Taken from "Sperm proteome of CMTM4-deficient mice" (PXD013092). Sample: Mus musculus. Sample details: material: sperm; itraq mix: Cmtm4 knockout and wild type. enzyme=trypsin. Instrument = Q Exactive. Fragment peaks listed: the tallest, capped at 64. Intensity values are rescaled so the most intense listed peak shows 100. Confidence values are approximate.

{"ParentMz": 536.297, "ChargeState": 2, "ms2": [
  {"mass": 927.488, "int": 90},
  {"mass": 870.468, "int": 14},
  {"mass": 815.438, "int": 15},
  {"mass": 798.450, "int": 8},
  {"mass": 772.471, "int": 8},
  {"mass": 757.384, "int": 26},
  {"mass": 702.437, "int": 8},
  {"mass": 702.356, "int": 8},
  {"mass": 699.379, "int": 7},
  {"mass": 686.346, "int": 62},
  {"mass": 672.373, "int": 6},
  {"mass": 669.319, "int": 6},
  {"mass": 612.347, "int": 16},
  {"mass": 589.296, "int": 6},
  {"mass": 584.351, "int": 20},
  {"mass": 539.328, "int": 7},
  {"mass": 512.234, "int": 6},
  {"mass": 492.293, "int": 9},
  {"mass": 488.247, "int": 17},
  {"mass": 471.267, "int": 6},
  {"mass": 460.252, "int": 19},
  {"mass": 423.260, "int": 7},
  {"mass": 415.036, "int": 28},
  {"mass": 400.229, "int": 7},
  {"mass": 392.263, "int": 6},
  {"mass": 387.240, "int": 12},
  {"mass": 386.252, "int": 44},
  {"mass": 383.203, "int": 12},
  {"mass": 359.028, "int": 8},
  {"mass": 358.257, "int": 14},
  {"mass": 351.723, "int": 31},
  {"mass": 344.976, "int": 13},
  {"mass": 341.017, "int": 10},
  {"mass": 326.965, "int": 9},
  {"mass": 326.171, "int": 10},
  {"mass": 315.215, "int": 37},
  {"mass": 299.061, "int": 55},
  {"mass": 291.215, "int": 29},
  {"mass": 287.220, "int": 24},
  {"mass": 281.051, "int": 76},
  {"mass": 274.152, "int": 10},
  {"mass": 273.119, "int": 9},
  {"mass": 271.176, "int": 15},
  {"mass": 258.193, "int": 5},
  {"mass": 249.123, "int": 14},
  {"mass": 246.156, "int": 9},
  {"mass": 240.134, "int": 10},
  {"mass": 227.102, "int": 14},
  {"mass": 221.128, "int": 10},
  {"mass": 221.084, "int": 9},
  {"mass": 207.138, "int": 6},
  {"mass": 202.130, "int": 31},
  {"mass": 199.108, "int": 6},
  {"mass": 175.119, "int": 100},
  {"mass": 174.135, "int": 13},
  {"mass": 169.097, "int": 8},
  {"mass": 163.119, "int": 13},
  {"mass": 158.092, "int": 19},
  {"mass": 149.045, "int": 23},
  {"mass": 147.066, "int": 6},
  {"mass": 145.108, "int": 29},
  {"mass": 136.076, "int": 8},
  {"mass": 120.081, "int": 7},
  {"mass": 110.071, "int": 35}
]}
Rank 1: (itraq4)-GLAPEVADR (0.99)
Mods: an iTRAQ 4-plex tag on the N-terminus | Formula: C43[13C]3H78N13[15N]O15 | Bond coverage: 6 of 8 | Residues whose order the peaks leave open: V6-D8
Assignments: 175.119 = y1; 686.346 = y6; 386.252 = b3; 315.215 = b2; 202.130 = b1; 145.108 = intact tag; 757.384 = y7; 287.220 = a2; 584.351 = a5; 460.252 = y4; 158.092 = y1-NH3; 612.347 = b5; 870.468 = y8; 358.257 = a3; 174.135 = a1; 326.171 = internal PEV; 273.119 = y2-NH3; 589.296 = y5; 669.319 = y6-NH3; 512.234 = internal PEVAD